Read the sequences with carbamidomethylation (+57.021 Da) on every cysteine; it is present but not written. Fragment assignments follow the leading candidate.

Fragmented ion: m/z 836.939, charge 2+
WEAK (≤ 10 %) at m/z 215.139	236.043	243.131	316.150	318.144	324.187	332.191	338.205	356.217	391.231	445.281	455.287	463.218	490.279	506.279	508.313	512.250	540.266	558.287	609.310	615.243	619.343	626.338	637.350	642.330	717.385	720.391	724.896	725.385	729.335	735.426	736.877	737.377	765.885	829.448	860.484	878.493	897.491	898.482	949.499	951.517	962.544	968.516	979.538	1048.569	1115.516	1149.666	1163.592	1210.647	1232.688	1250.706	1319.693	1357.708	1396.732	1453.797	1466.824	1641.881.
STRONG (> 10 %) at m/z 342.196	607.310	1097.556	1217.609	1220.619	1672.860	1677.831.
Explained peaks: no ion series assigned
Peptide candidates: no confident match
Precursor neutral mass: 1671.863 Da

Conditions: The analysed material came from Mus musculus. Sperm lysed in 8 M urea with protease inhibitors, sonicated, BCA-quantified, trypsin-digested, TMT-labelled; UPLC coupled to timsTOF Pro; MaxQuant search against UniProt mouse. The sample: material: sperm from caudal epididymis; time: 8 weeks old; multiplexed genotypes: Tmem232 knockout and wild type. Enzymatic digestion was performed using trypsin. The peptides were measured on timsTOF Pro. Processing: isotope clusters collapsed and converted to charge 1; other peaks left as measured.